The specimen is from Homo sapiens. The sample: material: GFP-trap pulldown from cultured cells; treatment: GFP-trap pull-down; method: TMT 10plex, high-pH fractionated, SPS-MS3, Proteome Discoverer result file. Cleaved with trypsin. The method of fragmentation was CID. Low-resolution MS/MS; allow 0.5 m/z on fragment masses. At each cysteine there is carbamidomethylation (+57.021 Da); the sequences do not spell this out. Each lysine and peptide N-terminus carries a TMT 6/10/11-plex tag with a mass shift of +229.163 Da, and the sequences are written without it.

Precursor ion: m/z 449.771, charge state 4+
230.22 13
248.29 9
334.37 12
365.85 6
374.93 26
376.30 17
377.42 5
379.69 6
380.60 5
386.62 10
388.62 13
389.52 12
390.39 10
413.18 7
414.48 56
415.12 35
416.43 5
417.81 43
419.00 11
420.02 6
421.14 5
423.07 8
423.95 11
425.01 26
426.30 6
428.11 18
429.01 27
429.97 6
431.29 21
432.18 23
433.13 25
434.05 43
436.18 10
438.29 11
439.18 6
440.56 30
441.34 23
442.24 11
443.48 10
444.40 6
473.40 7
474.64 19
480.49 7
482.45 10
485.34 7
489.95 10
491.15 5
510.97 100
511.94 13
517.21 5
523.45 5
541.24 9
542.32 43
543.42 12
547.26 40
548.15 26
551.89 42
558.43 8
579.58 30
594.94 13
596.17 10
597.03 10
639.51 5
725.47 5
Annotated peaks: y5++ (510.97) | b4 (542.32) | y6++ (579.58) | y3++ (425.01) | b8++ or b10+++ (474.64) | b2 (428.11) | y1 (376.30) | b6++ (388.62) | b4 13C (543.42) | y4++ (482.45) | b3 (485.34) | y1 13C (377.42) | b5 (639.51)
Peptide candidates: {"VVGGPHGDKDK": 0.99}
PTMs: only the fixed ones
Intensity explained: 28%
Backbone bonds with an ion: 8 of 10
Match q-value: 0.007